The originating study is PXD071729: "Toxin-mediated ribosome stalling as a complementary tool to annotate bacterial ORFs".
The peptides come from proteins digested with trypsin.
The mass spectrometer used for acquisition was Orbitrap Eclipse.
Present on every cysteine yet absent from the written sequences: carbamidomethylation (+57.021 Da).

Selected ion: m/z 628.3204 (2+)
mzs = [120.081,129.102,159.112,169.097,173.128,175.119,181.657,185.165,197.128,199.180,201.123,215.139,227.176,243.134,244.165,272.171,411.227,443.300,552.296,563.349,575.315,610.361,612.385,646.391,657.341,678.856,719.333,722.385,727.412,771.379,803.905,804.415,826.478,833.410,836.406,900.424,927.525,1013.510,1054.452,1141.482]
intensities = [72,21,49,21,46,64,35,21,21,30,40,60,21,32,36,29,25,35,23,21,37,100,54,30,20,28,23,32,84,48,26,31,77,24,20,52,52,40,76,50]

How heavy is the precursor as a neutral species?
Subtract 1.00728 from the m/z and multiply the result by 2: 1254.626 Da.

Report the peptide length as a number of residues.
Number of residues: 10.

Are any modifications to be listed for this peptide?
None.

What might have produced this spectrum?
ELLENYFTAR (99%)

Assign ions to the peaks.
ion	m/z
Imm-F	120.081
y1	175.119
a2	215.139
b2	243.134
y5	657.341
y6	771.379
y7	900.424
y8	1013.510

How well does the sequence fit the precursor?
By calculation the m/z is 628.3195, which means an error of +1.4 ppm.

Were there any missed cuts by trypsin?
No site was missed.

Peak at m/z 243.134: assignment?
That peak, m/z 243.134, is b2: the first 2 residues (EL), charge 1+.